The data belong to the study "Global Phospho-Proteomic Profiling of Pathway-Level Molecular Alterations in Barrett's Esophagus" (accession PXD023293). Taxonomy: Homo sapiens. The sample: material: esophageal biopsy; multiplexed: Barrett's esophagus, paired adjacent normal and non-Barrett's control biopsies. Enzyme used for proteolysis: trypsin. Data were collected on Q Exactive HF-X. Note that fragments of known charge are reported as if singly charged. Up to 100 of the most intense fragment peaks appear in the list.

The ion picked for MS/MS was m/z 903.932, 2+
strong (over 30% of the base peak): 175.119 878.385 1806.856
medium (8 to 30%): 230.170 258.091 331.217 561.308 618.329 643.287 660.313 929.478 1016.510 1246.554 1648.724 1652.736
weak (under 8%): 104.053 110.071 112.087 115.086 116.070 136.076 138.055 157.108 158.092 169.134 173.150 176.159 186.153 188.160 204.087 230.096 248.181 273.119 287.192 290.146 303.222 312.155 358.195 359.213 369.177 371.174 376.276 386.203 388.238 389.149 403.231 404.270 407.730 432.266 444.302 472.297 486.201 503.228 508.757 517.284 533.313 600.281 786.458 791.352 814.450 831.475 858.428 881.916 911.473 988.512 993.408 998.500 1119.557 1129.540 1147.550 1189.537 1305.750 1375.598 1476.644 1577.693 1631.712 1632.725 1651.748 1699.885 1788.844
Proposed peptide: (+229.16)-TTEGPVDSMPC(+57.02)LDR
Estimated probability: 99%
PTMs: a TMT 6/10/11-plex tag on the N-terminus and carbamidomethylation on C11
Elemental formula: C71[13C]4H124N19[15N]O27S2
Calculated monoisotopic mass: 1805.8491 Da
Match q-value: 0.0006
From protein: Transforming acidic coiled-coil-containing protein 2 (TACC2, O95359)
Location: 1318-1331
Taxon: Homo sapiens
Observed mass: 1805.849 Da
Residues the ladder does not order: P5-V6, P10-C11
Ion assignments: 104.05 immonium M, 112.09 immonium R-NH3, 157.11 y1-H2O, 158.09 y1-NH3, 175.12 y1, 230.10 internal PC(+57.02)-CO, 230.17 whole tag, 258.09 internal PC(+57.02), 273.12 y2-NH3, 290.15 y2, 303.22 a1, 312.16 internal PVD, 331.22 b1, 369.18 internal GPVD, 371.17 internal PC(+57.02)L, 386.20 y3-NH3, 389.15 internal C(+57.02)LD, 403.23 y3, 404.27 a2, 432.27 b2, 486.20 internal PC(+57.02)LD, 533.31 a3, 561.31 b3, 618.33 b4, 643.29 y5-NH3, 660.31 y5, 786.46 a6, 791.35 y6, 814.45 b6, 878.39 y7, 911.47 b7-H2O, 929.48 b7, 988.51 a8, 993.41 y8, 998.50 b8-H2O, 1016.51 b8, 1119.56 a9, 1129.54 b9-H2O, 1147.55 b9, 1189.54 y10, 1246.55 y11, 1375.60 y12, 1476.64 y13, 1806.86 precursor